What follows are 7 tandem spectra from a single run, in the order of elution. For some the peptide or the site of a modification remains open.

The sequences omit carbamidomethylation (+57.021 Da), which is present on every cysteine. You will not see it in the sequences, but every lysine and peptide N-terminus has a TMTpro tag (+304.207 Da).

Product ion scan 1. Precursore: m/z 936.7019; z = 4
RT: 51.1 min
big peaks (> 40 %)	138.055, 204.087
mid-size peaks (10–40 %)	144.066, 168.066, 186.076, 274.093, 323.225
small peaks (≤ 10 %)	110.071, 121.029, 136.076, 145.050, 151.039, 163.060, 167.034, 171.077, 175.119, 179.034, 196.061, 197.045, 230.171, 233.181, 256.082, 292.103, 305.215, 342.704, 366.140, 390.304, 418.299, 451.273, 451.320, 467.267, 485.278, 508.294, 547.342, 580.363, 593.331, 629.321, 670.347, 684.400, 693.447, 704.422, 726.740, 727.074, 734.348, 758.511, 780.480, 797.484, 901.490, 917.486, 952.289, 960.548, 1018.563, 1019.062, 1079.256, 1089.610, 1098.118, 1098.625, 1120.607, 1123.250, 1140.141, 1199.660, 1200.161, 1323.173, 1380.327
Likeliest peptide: LEHLYLNN(+1548.54)NSIEK
Confidence: very likely, 90%
Not ruled out: none
Modifications: an N-glycan of composition HexNAc3Hex4NeuAc1 on N8; Molecular formula: C145[13C]14H257N25[15N]4O72; From protein: Prolargin (PRELP, P51888)
Assignments: oxonium HexNAc fragment 138.055; oxonium HexNAc 204.087; oxonium HexNAc-2H2O 168.066; oxonium HexNAc-H2O 186.076; oxonium NeuAc-H2O 274.093; oxonium HexNAc fragment 144.066; oxonium HexHexNAc 366.140; Y1^2 iso1 1200.161; y1 451.320; oxonium NeuAc 292.103; Y0^2 iso1 1098.625; y2 580.363; Y1^2 1199.660; b1 418.299; b3 684.400; cleaved tag 305.215; b4 797.484; imm H 110.071; imm Y 136.076; Y0^2 1098.118; b2 547.342; b3^2 342.704; y4 780.480; b5 960.548; y3 693.447; a1 390.304

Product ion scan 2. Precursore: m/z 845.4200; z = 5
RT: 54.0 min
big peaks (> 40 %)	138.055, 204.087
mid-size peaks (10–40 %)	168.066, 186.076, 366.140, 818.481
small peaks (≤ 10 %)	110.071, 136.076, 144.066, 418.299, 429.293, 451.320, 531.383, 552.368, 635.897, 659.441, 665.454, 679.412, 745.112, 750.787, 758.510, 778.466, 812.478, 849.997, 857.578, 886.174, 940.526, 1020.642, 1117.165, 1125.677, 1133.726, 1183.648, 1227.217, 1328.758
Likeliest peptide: LLQVVYLHSNNITK carrying about 1972 Da of N-glycan of unsettled composition, taking the precursor as the M+1 isotope peak
Confidence: very likely, 90%
Not ruled out: none
Assignments: oxonium HexNAc fragment 138.055; oxonium HexNAc 204.087; oxonium HexNAc-2H2O 168.066; oxonium HexNAc-H2O 186.076; oxonium HexHexNAc 366.140; Y1^3 818.481; Y1^2 1227.217; oxonium HexNAc fragment 144.066; Y0^3 750.787; y2 552.368; b5 857.578; Y2^3 886.174; b7 1133.726; b6 1020.642; Y0^2 1125.677; b4 758.510; imm H 110.071; y1 451.320; b3 659.441; b1 418.299; b2 531.383; Y2^2 1328.758; b12^2 849.997; b9^2 679.412; b8^2 635.897; y3 665.454; imm Y 136.076

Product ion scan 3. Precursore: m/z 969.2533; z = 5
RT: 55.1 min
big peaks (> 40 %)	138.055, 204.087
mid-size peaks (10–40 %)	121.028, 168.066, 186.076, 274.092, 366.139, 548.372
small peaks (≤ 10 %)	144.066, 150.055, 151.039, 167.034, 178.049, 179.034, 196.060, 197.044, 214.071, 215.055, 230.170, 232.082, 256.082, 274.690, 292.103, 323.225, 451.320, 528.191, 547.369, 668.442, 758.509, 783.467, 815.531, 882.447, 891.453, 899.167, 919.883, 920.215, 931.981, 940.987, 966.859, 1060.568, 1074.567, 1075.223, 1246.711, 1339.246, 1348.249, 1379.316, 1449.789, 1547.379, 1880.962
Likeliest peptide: not identified

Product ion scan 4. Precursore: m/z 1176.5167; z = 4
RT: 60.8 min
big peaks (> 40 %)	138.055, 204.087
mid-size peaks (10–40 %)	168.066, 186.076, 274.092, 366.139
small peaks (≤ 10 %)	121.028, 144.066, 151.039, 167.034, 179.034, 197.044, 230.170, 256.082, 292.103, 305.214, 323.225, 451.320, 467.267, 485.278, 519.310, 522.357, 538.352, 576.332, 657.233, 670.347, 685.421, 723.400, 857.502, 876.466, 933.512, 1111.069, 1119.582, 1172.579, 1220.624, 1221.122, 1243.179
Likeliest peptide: no peptide assigned

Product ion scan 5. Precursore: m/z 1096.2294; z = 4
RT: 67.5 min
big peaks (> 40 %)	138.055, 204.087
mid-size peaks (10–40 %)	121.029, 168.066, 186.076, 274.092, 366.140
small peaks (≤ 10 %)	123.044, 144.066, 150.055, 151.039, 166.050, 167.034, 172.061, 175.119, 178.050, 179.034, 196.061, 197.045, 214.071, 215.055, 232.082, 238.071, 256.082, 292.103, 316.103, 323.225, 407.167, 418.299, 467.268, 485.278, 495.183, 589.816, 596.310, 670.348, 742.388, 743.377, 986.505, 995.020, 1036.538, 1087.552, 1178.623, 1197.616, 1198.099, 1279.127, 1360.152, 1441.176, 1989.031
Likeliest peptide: no reliable match

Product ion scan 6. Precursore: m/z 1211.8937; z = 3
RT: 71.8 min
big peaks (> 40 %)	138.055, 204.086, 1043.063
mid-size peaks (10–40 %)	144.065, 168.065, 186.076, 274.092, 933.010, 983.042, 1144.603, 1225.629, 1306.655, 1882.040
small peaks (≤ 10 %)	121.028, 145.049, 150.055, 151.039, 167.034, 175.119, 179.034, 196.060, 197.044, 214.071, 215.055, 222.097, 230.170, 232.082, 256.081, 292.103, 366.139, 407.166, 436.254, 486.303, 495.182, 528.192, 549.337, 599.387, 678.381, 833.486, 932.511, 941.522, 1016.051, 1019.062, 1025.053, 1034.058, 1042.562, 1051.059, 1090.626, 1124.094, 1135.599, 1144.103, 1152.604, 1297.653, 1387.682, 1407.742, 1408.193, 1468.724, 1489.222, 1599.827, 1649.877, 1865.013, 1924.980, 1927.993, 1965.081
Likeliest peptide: MIEN(+1751.62)GSLSFLPTLR
Confidence: very likely, 90%
Not ruled out: none
Modifications: an N-glycan of composition HexNAc4Hex4NeuAc1 on N4; Molecular formula: C145[13C]7H250N24[15N]2O72S; From protein: Biglycan (BGN, P21810)
Assignments: oxonium HexNAc 204.086; oxonium HexNAc fragment 138.055; Y1^2 1043.063; oxonium NeuAc-H2O 274.092; Y2^2 1144.603; oxonium HexNAc-H2O 186.076; oxonium HexNAc-2H2O 168.065; Y3^2 1225.629; Y4^2 1306.655; oxonium HexNAc fragment 144.065; Y0 1882.040; Y0^2 941.522; oxonium NeuAc 292.103; oxonium HexHexNAc 366.139; Y5^2 1387.682; y4 486.303; b1 436.254; y1 175.119; y7 833.486; y10 1090.626; b2 549.337; b3 678.381; y5 599.387; oxonium Hex2HexNAc 528.192

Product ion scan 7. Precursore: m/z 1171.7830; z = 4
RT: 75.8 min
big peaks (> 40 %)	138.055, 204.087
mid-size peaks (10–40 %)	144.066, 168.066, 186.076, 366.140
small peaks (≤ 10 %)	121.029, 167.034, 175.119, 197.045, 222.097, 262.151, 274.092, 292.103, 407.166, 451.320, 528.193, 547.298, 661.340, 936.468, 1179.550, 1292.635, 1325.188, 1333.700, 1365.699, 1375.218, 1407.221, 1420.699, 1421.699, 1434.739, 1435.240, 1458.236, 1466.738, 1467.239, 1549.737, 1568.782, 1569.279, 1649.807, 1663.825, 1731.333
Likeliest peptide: unassigned

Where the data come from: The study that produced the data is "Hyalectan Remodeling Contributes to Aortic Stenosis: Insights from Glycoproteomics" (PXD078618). Species: Homo sapiens. Glycoproteomic profiling of human aortic valve leaflets to study extracellular matrix and proteoglycan (hyalectan) remodeling in calcific aortic valve disease. Control valves from transplant donors were compared with noncalcified and calcified regions of diseased valves, multiplexed by TMTpro labelling with a pooled reference channel. Digestion of the proteins employed trypsin. Run on Orbitrap Ascend, fragmented with HCD.